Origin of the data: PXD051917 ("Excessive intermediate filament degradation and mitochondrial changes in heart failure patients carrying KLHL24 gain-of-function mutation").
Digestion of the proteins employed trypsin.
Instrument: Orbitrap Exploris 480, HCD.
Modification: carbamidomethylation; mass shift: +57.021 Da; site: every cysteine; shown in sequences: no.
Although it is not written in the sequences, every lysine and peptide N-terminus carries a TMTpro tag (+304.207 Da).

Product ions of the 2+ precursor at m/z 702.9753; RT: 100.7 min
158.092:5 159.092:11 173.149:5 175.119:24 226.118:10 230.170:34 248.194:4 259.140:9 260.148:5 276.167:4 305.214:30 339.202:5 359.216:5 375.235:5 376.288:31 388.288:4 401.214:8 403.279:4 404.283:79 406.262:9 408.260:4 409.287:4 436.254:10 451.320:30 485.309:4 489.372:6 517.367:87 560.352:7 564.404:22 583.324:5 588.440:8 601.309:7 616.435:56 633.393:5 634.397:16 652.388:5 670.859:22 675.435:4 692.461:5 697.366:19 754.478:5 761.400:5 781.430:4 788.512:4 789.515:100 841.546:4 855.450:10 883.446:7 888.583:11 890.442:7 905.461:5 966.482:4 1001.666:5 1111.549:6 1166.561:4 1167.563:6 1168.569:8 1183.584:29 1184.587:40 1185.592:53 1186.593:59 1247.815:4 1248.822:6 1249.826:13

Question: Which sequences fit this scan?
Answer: VIVPQLK [confident, 98%]

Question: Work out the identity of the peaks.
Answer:
789.52 y4
517.37 b2
404.28 b1
616.44 b3
376.29 a1
451.32 y1
305.21 whole tag
564.40 y2
888.58 y5
226.12 int(PQ)
588.44 a3
489.37 a2
339.20 int(PQL)
1001.67 y6
692.46 y3
675.44 y3-17
841.55 b5
Likely also present: TPEEEPLNLEGLVAHR, charge 3, m/z 703.38; its peaks: y1 175.12, y6 652.39, b4 761.40, y7 781.43, b5 890.44